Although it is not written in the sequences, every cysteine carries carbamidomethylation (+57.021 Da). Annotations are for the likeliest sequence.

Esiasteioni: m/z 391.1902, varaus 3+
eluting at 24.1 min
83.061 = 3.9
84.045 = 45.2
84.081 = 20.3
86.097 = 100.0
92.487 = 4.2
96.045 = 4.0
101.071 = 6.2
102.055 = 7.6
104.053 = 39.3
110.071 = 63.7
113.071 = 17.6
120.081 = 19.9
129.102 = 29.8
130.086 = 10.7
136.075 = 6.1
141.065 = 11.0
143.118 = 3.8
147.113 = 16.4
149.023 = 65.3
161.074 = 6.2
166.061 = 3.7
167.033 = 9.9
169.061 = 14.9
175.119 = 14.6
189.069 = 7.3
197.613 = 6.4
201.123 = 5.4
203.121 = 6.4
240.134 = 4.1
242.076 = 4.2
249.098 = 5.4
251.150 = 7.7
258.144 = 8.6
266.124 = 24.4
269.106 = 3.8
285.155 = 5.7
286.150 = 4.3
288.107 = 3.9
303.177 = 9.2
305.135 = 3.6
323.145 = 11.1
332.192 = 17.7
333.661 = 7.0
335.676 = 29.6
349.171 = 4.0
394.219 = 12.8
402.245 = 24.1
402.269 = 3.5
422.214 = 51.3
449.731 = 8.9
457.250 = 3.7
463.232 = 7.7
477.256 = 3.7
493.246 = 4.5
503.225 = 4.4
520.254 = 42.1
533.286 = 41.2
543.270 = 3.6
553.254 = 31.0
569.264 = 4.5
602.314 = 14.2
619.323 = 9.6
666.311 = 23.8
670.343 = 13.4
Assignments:
y1+	175.119
y2+	303.177
y3+	402.245
y4+	533.286
y5+	670.343
y5++	335.676
y7++	449.731
y8++	493.246
y2-NH3+	286.150
b2-H2O+	169.061
a1+	102.055
immonium E-H2O	84.045
immonium L/I	86.097
immonium Q	101.071
immonium M	104.053
immonium H	110.071
Peptide: EGSDLHMVQR
ID confidence: very strong, 99%
Other candidates: none found
Modified residues: none | Molecular formula: C47H78N16O17S | Calculated mass: 1170.5452 Da | Explained intensity: 42% | Bonds covered: 7 of 9 | Organism: Sparus aurata | Measured neutral mass: 1170.549 Da | Residues whose order the peaks leave open: E1-G2, D4-L5

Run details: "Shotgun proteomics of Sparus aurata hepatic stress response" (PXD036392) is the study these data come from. Organism of origin: Sparus aurata. Experimental condition: material: liver; trial: overcrowding; time: 54 days. Proteins were subjected to digestion with trypsin. MS used: Q Exactive.